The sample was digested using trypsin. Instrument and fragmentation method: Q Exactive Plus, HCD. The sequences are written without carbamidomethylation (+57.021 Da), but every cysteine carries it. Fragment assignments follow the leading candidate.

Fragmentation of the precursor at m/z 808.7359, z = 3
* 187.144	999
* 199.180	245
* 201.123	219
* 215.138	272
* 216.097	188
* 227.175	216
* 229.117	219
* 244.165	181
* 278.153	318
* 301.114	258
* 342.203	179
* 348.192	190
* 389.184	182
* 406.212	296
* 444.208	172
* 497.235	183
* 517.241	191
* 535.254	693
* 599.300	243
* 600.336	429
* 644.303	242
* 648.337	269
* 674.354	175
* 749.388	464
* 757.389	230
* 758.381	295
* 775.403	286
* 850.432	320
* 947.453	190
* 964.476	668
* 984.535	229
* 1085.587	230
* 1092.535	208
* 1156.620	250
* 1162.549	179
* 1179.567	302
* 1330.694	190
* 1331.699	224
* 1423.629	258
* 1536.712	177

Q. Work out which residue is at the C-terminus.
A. Lysine, K.

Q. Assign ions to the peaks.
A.
278.153,y2
406.212,y3
535.254,y4
648.337,y5
749.388,y6
850.432,y7
964.476,y8
1092.535,y9
1179.567,y10
1423.629,y12
1536.712,y13
215.138,b2
444.208,b4
775.403,b7
389.184,y3-NH3
517.241,y4-H2O
947.453,y8-NH3
1162.549,y10-NH3
497.235,b5-H2O
644.303,b6-H2O
757.389,b7-H2O
984.535,b9-NH3
187.144,a2
199.180,int II-CO
201.123,int LD-CO
216.097,int SQ
227.175,int II
229.117,int LD
301.114,int NDA
342.203,int ILD

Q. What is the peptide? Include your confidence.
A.
* TLNDAFIILDESQNTTIEQMK (confidence 99%)

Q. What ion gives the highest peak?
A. m/z 187.144 is due to a2, that is, the first 2 residues (TL), charge 1+, minus CO.

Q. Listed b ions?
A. b2, b4 and b7.